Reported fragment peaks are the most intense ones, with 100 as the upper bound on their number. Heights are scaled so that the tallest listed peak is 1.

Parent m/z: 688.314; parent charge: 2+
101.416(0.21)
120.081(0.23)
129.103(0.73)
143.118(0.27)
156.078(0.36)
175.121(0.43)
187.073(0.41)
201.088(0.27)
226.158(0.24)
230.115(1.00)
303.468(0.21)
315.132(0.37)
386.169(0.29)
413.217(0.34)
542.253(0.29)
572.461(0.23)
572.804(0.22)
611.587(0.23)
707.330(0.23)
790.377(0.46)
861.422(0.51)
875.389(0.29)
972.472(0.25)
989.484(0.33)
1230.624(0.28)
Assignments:
  156.078 y1 +H
  413.217 y4 +TGV
  542.253 y5 +E
  790.377 y7 +TF
  861.422 y8 +A
  989.484 y9 +Q
  201.088 b2 +EA
  230.115 a3
  187.073 int(GE)
  315.132 int(GEQ)
  386.169 int(AGEQ)
  120.081 immonium F
ID: EAGEQATFETGVH (99%)
Molecular formula: C58H86N16O23; Theoretical neutral mass: 1374.6052 Da; Specificity: one end was not made by the enzyme

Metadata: In terms of species, the sample is from Desulfofundulus sp. TPOSR. The digest was prepared with trypsin. Which instrument and fragmentation? Orbitrap Exploris 480 and HCD.